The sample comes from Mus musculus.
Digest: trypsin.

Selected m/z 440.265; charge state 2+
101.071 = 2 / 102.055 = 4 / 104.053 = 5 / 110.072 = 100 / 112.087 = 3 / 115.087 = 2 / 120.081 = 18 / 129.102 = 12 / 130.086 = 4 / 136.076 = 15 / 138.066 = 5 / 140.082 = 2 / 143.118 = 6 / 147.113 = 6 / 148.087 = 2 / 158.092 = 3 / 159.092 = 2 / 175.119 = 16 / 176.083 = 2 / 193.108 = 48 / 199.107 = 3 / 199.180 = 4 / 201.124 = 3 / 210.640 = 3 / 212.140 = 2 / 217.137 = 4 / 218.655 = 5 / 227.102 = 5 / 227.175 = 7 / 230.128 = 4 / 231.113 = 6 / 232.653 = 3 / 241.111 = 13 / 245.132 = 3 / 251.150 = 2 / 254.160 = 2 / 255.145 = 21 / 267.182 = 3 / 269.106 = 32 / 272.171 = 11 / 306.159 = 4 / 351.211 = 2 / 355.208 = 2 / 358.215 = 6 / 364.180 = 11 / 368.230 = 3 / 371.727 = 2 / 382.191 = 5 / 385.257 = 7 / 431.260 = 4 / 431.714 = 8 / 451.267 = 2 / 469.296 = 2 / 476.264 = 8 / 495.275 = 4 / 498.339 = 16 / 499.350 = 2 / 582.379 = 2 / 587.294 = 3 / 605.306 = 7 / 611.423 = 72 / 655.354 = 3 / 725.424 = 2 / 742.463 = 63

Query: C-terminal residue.
Arginine (R)

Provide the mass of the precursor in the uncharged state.
The neutral mass is 878.515 Da, from (m/z − 1.00728) × 2.

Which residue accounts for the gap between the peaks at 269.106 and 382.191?
The gap comes to 113.085. The residue that fits is leucine or isoleucine (L/I), residue mass 113.084.

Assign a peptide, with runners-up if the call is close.
HMLLLPR
Certainty: near certain

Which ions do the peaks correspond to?
y1 175.119, y2 272.171, y3 385.257, y4 498.339, y5 611.423, y6 742.463, b2 269.106, b3 382.191, b4 495.275, y1-NH3 158.092, y2-H2O 254.160, y2-NH3 255.145, y3-NH3 368.230, b3-H2O 364.180, a2 241.111, precursor-H2O++ 431.260, internal-LL-CO 199.180, internal-ML-CO 217.137, internal-LL 227.175, internal-ML 245.132, internal-MLL 358.215, imm(M) 104.053, imm(H) 110.072, imm(R-NH3) 112.087

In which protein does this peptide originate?
N-acetyltransferase family 8 member 3 (Nat8f3, Q9JIY8), residues 35 to 41; the same sequence is also encoded elsewhere (other genes: 1).

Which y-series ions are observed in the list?
y1, y2, y3, y4, y5 and y6.

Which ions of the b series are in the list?
b2, b3 and b4.

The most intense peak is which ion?
You are looking at imm(H) at m/z 110.072, which corresponds to the immonium ion of histidine.